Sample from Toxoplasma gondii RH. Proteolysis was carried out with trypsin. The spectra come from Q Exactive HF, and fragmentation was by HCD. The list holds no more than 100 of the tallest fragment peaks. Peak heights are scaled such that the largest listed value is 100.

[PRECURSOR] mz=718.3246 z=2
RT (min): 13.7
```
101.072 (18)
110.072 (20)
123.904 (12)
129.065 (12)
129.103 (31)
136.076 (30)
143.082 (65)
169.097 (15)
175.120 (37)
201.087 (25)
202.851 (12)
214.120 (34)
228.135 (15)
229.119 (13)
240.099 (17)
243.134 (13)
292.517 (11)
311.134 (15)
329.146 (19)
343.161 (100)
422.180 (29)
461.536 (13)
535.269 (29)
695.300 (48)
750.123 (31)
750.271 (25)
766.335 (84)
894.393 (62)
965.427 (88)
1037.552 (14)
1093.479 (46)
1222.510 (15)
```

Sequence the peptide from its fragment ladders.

The precursor sits at m/z 718.3246 with charge 2+, so the neutral mass is 1434.635 Da.

We read the y series from the C-terminus, starting from water plus a proton (19.018):
y1 175.120: +156.102 = R
y3 422.180: +247.060 = perhaps C(+57.02) + S (order unknown)
y4 535.269: +113.089 = L/I
y5 695.300: +160.031 = C(+57.02)
y6 766.335: +71.035 = A
y7 894.393: +128.058 = Q
y8 965.427: +71.034 = A
y9 1093.479: +128.052 = Q
y10 1222.510: +129.031 = E
Remaining mass between the last y ion and MH+: 213.13 = perhaps G + R (order unknown)

Here is the b series, read from the N-terminus and starting from a proton (1.007):
b2 143.082: +142.075 = tentatively A + A
b3 214.120: +71.038 = A
b4 343.161: +129.041 = E

From these steps alone: [142.075 Da]AEQAQAC(cam)L[247.060 Da]R. L = Leu or Ile.

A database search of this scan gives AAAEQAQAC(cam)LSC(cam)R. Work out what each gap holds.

The gap of 142.075 is AA, calculated 142.074.
The gap of 247.060 is SC(cam), calculated 247.063.
Peptide mass: 1434.634 Da (calculated).

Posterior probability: 0.99
Peak assignments: 175.120 is y1, 422.180 is y3, 535.269 is y4, 695.300 is y5, 766.335 is y6, 894.393 is y7, 965.427 is y8, 1093.479 is y9, 1222.510 is y10, 143.082 is b2, 214.120 is b3, 343.161 is b4, 201.087 is int. AE, 311.134 is int. AEQ-H2O, 329.146 is int. AEQ, 101.072 is Q immonium